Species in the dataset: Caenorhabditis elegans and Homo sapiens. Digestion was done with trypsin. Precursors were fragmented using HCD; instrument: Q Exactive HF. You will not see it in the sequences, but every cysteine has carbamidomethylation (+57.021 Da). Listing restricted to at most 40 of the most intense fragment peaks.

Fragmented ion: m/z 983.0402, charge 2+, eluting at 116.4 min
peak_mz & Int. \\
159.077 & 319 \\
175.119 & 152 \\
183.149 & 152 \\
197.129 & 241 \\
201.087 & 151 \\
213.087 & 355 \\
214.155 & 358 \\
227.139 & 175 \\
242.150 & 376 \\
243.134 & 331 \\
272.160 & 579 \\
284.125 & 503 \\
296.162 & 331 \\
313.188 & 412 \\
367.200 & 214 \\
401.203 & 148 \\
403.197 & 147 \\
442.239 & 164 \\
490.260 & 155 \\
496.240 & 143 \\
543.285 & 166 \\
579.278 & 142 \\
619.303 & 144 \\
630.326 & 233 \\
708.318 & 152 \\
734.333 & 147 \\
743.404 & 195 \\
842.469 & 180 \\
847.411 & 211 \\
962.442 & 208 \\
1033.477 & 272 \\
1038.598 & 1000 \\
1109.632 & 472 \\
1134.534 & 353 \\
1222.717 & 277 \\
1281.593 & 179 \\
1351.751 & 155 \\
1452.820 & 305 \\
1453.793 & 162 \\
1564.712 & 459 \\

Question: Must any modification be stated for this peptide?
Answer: The answer is no.

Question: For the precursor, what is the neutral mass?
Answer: 1964.066 Da = 2 × (m/z − 1.00728).

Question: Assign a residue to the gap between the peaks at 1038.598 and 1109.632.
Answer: The observed gap, 71.034, agrees with the residue mass of alanine (A), 71.037.

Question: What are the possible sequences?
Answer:
* QLAAETELAPVVLSTSHAK, probability 99%

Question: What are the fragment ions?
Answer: 442.239 (y4), 543.285 (y5 +T), 630.326 (y6 +S), 743.404 (y7 +L), 842.469 (y8 +V), 1038.598 (y10 +PV), 1109.632 (y11 +A), 1222.717 (y12 +L), 1351.751 (y13 +E), 1452.820 (y14 +T), 242.150 (b2 +QL), 313.188 (b3 +A), 296.162 (b3-NH3), 367.200 (b4-NH3), 496.240 (b5-NH3), 214.155 (a2), 197.129 (int PV), 201.087 (int AE), 243.134 (int EL)

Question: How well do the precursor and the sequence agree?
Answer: Since the calculated m/z is 983.0362, the error works out to +4.1 ppm.

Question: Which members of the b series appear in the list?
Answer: b2 and b3.